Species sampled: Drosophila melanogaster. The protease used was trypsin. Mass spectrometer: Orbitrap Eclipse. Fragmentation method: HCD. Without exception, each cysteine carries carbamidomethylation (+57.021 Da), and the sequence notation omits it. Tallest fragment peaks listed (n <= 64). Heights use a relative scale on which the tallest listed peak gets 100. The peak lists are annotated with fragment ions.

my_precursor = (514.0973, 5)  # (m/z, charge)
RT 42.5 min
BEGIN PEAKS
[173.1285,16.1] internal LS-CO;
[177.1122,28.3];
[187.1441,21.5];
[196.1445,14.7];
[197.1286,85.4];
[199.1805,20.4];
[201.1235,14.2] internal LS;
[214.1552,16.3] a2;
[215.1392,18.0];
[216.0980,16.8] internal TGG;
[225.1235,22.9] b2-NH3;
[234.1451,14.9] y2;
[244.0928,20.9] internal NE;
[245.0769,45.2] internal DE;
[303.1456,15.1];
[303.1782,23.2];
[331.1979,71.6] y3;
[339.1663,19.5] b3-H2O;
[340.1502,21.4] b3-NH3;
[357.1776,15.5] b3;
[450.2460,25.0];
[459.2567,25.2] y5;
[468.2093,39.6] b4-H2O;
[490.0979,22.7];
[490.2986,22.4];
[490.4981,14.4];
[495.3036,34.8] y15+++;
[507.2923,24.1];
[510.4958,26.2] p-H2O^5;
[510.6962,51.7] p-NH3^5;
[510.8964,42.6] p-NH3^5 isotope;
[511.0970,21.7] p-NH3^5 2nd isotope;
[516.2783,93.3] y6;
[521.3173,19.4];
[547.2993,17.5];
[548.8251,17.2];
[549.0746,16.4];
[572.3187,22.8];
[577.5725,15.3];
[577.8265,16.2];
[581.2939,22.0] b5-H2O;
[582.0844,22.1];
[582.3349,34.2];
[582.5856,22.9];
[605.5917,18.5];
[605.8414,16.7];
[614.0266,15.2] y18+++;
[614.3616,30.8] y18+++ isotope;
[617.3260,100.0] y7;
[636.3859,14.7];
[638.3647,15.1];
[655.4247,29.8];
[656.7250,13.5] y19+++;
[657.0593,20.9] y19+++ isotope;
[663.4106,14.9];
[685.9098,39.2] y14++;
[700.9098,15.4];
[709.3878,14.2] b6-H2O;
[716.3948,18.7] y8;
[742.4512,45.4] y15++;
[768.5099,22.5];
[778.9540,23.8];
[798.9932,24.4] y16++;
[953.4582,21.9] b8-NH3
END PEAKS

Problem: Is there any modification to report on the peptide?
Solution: The answer is no.

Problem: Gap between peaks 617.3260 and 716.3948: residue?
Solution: The peaks are 99.0688 apart, matching valine (V) with residue mass 99.0684.

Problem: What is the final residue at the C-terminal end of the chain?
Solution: K, that is, lysine.

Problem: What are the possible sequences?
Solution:
1) QLDELKNELLSLRVAKVTGGAPSK - 99%

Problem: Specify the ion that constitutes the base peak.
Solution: The ion y7 gives the peak at m/z 617.3260; it corresponds to the last 7 residues (TGGAPSK), charge 1+.

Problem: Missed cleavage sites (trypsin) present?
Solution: Count: 3. Location: after K6, R13 and K16.

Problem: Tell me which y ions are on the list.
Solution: y2, y3, y5, y6, y7, y8, y14, y15, y16, y18 and y19.